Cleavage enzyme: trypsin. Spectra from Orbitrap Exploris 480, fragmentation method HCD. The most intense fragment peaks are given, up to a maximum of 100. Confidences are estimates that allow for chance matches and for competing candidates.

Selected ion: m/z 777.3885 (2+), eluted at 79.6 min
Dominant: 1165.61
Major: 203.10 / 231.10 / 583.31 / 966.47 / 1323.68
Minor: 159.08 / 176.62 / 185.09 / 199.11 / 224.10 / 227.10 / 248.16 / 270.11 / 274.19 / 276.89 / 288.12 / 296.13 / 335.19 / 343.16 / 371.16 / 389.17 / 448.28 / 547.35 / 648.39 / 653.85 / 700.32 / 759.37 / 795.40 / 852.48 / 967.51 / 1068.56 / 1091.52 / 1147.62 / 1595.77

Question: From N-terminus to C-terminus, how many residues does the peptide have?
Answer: The peptide has 15 residues.

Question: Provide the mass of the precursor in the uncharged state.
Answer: Using (m/z − 1.00728) × 2, the mass is 1552.762 Da.

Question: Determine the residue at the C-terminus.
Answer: The residue is lysine (K).

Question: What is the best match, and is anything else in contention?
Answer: TEGTPTDGFTVLSTK
Confidence in the match: very strong
Other candidates: none close

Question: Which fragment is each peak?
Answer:
m/z 159.08: int GT
m/z 199.11: int TP
m/z 203.10: a2
m/z 231.10: b2
m/z 248.16: y2
m/z 270.11: b3-18
m/z 288.12: b3
m/z 335.19: y3
m/z 371.16: b4-18
m/z 389.17: b4
m/z 448.28: y4
m/z 547.35: y5
m/z 583.31: y11^2
m/z 648.39: y6
m/z 852.48: y8
m/z 967.51: y9
m/z 1068.56: y10
m/z 1165.61: y11
m/z 1323.68: y13

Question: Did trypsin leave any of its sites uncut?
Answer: No, none.

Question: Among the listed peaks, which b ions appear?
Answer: b2, b3 and b4.